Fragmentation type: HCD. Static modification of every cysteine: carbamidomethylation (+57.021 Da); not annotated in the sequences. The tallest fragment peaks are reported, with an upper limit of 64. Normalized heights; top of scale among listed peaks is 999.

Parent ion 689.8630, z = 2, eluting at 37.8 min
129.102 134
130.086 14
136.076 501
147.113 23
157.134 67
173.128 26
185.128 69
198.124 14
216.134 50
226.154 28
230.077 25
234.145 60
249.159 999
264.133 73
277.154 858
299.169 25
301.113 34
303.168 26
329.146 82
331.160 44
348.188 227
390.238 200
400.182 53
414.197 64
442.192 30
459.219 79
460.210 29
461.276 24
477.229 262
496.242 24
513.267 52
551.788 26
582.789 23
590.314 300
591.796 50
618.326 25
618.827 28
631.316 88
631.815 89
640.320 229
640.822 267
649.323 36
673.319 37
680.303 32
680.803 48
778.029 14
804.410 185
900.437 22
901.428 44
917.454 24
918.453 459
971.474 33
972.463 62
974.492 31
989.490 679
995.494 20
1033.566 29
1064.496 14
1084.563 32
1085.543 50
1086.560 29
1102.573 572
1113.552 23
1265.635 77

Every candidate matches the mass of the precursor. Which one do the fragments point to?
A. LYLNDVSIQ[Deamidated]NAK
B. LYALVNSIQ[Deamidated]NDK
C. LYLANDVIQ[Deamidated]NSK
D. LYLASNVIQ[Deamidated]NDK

Option C: LYLANDVIQ[Deamidated]NSK.

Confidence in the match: 0.98
Peak labels:
y1-H2O	129.102
y1-NH3	130.086
imm. Y	136.076
y1	147.113
int LA-CO	157.134
int LA	185.128
y2-H2O	216.134
int ND	230.077
y2	234.145
a2	249.159
b2	277.154
int LAN	299.169
int AND	301.113
int NDV	329.146
y3-NH3	331.160
y3	348.188
b3	390.238
int ANDV	400.182
int LAND	414.197
y4-H2O	459.219
b4	461.276
y4	477.229
y10(2+)	551.788
y5	590.314
b6-NH3	673.319
y7	804.410
y8-H2O	900.437
y8-NH3	901.428
y8	918.453
y9-H2O	971.474
y9-NH3	972.463
y9	989.490
y10-H2O	1084.563
y10-NH3	1085.543
y10	1102.573
y11	1265.635